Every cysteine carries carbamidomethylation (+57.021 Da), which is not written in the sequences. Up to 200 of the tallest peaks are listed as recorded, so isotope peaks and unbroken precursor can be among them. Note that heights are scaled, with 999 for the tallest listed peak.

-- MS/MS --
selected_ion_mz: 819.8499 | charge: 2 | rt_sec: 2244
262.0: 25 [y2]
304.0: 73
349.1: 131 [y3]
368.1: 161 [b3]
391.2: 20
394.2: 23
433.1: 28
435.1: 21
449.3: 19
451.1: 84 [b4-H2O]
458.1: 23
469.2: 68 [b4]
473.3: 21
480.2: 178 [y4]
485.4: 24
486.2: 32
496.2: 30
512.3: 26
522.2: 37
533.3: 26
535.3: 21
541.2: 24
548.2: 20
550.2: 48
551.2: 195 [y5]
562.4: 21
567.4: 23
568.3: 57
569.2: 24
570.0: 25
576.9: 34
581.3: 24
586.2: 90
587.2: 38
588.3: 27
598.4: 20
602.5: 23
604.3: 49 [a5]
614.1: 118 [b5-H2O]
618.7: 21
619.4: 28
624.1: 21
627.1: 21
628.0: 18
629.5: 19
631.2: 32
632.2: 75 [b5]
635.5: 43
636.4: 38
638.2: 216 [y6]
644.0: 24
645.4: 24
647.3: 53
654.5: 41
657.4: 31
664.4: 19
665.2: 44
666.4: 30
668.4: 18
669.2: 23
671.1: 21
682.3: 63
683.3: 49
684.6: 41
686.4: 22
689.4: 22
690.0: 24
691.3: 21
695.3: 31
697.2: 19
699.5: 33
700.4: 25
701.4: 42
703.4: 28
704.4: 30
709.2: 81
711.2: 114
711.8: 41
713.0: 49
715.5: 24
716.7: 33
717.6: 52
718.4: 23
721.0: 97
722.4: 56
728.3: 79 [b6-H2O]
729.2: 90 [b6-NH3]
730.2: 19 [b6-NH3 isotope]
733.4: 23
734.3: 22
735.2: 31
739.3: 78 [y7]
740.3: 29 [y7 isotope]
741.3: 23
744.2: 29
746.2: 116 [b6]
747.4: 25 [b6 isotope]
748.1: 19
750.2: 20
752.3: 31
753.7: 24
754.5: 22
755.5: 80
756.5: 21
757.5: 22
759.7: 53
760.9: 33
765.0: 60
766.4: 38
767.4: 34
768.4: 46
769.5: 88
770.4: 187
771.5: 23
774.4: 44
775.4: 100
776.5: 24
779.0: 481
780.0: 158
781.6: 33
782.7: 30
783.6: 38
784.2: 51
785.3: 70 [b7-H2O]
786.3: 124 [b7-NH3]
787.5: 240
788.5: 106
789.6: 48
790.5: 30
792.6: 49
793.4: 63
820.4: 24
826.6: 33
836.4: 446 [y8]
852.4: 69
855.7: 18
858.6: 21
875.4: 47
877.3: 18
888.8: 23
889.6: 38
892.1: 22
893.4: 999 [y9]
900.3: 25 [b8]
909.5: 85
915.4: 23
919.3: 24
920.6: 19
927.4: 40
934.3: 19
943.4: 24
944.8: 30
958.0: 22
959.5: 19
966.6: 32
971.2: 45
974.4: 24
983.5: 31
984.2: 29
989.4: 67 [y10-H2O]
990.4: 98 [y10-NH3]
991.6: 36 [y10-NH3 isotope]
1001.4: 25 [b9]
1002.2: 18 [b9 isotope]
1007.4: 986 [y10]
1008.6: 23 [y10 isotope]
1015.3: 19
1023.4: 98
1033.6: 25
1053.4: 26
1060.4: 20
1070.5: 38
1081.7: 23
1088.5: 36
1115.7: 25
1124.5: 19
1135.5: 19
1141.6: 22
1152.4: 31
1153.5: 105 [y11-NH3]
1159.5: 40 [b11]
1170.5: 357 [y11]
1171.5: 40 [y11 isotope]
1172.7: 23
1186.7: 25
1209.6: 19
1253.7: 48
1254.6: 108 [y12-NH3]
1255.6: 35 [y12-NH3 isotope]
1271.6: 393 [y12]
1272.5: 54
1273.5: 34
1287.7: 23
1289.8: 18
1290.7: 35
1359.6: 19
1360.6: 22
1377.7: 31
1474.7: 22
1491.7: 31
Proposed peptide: M[Oxidation]GYTYNGPTSAMSSR, almost certain
Calculated mass: 1637.6814 Da | Precursor mass error: +2.4 ppm | Intensity explained: 47% | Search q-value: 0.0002 | From protein: Claudin-10 (Cldn10, Q9Z0S6) | Precursor neutral mass: 1637.685 Da | Residues the ladder does not order: M1-Y3, S14-R15

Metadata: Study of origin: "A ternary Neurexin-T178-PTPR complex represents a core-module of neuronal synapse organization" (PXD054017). Species in the dataset: Mus musculus and Rattus norvegicus. Sample conditions: material: brain membrane fraction; treatment: affinity purification with anti-NRX1-3; method: Orbitrap Elite, CID top10. Digestion: trypsin. The technique used to fragment the peptides was CID. Fragments were measured at unit resolution, so match them within 0.5 m/z.